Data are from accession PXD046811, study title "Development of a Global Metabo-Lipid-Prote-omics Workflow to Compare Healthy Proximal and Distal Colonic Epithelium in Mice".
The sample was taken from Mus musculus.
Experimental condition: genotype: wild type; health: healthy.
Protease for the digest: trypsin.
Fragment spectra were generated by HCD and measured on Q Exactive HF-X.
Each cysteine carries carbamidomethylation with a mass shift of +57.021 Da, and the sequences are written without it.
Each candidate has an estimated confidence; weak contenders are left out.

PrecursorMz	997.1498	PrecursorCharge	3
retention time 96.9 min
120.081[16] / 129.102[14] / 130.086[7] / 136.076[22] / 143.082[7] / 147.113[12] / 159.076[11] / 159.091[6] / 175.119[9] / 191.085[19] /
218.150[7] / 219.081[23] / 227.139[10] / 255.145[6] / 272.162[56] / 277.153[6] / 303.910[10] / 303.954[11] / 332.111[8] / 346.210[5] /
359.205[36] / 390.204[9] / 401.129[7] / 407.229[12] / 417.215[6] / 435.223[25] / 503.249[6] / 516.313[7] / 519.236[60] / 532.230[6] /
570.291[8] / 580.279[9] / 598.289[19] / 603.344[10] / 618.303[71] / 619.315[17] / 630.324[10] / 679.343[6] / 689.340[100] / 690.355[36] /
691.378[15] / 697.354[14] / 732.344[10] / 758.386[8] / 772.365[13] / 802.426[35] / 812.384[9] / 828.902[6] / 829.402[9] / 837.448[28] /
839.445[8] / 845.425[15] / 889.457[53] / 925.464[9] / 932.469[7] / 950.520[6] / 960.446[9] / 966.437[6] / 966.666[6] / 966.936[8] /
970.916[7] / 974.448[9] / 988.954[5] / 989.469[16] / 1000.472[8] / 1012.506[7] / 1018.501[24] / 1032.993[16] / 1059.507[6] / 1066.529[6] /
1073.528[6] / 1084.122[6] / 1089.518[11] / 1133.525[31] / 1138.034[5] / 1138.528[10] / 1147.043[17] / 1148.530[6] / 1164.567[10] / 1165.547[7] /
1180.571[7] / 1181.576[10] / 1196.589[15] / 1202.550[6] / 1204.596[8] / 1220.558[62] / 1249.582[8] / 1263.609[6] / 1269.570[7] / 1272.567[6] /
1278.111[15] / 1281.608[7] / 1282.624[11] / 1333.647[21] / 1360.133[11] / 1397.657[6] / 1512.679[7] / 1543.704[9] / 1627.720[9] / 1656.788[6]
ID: SALYYVDLSGGKCELLSDESLAVCSPR (99%)
Mass error: +2.2 ppm
Bond coverage: 20 of 26
Protein match: Acylamino-acid-releasing enzyme (Apeh, Q8R146)
Residues: 280-306
Residues whose order the peaks leave open: S1-A2, G10-E14, S25-P26
Matched peaks:
689.340	y6
618.303	y5
1220.558	y11
519.236	y4
272.162	b3
889.457	y8
359.205	y3
802.426	y7
1133.525	y10
435.223	b4
1018.501	y9
136.076	immonium Y
1333.647	y12
598.289	b5
619.315	b12-17(2+)
1147.043	y21(2+)
1032.993	y19(2+)
989.469	y18(2+)
1196.589	y22(2+)
1278.111	y23(2+)
697.354	b6
772.365	b14(2+)
407.229	a4
159.076	b2
1089.518	y20(2+)
1138.528	y21-17(2+)
925.464	b8
580.279	b5-18
829.402	b15(2+) isotope
1543.704	b14
812.384	b7
175.119	y1
570.291	a5
332.111	int. SDE
1012.506	b9
1202.550	y11-18
1656.788	b15
277.153	int. LY
417.215	b4-18
1397.657	b13-17
679.343	b6-18
255.145	y2-17
828.902	b15(2+)
1138.034	y21-18(2+)
Further peaks fit a co-eluting peptide: SMFDDDTDDIFSSGLQAK (2+), giving y1 147.113, y2 218.150, b2 219.081, y3 346.210, y5 516.313, y6 603.344, y8 837.448